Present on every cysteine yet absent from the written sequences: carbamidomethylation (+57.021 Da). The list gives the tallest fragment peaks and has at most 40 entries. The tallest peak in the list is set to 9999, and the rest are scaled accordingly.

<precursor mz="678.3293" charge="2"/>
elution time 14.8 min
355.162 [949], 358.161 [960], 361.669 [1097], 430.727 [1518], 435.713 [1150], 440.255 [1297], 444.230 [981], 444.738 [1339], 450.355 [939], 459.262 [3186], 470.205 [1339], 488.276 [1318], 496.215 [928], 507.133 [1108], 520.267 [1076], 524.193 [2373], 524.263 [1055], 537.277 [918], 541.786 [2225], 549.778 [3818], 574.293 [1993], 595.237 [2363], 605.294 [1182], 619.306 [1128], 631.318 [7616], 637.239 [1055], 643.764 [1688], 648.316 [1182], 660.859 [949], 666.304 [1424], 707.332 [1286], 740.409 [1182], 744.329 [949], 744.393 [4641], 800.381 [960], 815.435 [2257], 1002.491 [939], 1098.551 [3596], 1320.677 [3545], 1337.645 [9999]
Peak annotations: 355.162 = b3 | 459.262 = y5 | 524.193 = b5-NH3 | 549.778 = y12^2 | 574.293 = y6 | 595.237 = b6-NH3 | 605.294 = y13-H2O^2 | 631.318 = y7 | 707.332 = b7-H2O | 744.393 = y8 | 815.435 = y9 | 1098.551 = y12
Best hit: QEPDAALGN[Deamidated]GGLGR - secure
Elemental formula: C55H90N18O22; Calculated monoisotopic mass: 1354.6477 Da; Precursor error: -2.7 ppm; Backbone bonds with an ion: 7 of 13; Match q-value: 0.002

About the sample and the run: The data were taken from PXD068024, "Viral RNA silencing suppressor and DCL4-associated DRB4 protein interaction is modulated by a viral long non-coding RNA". Sample: Nicotiana benthamiana. Proteins were subjected to digestion with trypsin.